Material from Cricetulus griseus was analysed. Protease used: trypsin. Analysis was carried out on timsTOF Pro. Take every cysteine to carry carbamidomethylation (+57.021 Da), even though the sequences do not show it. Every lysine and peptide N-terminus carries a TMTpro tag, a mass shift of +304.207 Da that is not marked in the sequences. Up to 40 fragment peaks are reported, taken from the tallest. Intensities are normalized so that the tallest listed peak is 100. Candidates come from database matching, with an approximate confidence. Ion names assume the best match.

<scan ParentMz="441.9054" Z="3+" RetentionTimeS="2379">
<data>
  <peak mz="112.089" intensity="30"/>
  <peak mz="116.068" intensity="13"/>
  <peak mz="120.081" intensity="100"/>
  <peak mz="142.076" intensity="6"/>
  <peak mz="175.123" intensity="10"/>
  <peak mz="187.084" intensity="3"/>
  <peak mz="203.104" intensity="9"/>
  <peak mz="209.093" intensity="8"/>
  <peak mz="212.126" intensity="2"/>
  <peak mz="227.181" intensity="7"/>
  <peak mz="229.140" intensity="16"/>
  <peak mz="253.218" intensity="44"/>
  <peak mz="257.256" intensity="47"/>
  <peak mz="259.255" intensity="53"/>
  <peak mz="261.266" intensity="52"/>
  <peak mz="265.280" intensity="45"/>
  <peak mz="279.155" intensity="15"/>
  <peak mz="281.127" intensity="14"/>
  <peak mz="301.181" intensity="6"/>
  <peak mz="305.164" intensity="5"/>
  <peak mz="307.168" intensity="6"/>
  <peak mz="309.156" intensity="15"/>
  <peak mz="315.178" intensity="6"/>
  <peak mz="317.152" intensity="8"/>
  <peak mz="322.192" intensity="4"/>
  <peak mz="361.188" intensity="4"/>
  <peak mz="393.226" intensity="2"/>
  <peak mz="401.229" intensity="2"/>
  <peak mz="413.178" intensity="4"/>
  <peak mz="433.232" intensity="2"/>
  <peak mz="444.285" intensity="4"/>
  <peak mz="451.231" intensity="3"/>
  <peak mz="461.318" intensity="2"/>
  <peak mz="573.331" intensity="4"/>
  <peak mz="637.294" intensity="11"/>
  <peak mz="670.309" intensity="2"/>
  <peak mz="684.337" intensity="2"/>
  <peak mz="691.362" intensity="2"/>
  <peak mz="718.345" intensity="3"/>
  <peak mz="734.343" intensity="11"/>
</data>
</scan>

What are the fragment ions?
[(322.19, "y2 +FR"), (451.23, "y3 +E"), (637.29, "y5 +GE"), (734.34, "y6 +P"), (461.32, "b1 +R"), (305.16, "y2-NH3"), (573.33, "b2-NH3"), (120.08, "Imm-F")]

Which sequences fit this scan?
REPGEEFR, 99%

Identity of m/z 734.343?
Assignment for m/z 734.343: y6, i.e. the last 6 residues (PGEEFR), charge 1+.

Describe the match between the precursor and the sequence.
The calculated value is m/z 441.9041, and the resulting error is +3.0 ppm.